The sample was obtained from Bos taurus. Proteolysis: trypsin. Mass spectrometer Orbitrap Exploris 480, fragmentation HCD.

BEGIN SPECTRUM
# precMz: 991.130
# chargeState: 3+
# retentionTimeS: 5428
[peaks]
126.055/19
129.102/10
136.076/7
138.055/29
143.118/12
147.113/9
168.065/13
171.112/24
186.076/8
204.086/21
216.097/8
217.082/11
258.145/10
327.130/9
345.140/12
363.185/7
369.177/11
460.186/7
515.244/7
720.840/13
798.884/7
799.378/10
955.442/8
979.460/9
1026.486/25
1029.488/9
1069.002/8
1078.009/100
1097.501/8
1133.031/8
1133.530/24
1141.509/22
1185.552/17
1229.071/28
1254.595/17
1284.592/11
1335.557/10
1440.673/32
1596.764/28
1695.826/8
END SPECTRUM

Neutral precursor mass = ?
Multiplying (m/z − 1.00728) by 3 gives a neutral mass of 2970.368 Da.

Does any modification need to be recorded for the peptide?
Yes. To report: carbamidomethylation on C11.

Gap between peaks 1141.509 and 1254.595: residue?
A difference of 113.086 is observed; it matches leucine or isoleucine (L/I), residue mass 113.084.

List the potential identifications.
1. VASEQSSQPTC(cam)TVGVWIDAGSRYESEK 99%

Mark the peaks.
129.102 [y1-H2O]; 136.076 [Imm-Y]; 143.118 [a2]; 147.113 [y1]; 171.112 [b2]; 216.097 [int. QS]; 217.082 [int. SE]; 258.145 [b3]; 327.130 [int. SEQ-H2O]; 345.140 [int. SEQ]; 363.185 [y3]; 369.177 [b4-H2O]; 460.186 [int. PTC(cam)T]; 515.244 [b5]; 720.840 [y12++]; 798.884 [y14++]; 955.442 [y8]; 1026.486 [y9]; 1029.488 [y18++]; 1069.002 [y19-H2O++]; 1078.009 [y19++]; 1133.031 [y20-H2O++]; 1133.530 [y20-NH3++]; 1141.509 [y10]; 1185.552 [y21++]; 1229.071 [y22++]; 1254.595 [y11]; 1284.592 [y23-NH3++]; 1440.673 [y12]; 1596.764 [y14]; 1695.826 [y15]

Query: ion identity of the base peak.
For m/z 1078.009, the assignment is y19++: the last 19 residues (PTCTVGVWIDAGSRYESEK), charge 2+.

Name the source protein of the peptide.
Cytochrome b-c1 complex subunit 1, mitochondrial (UQCRC1, P31800), residues 59 to 85.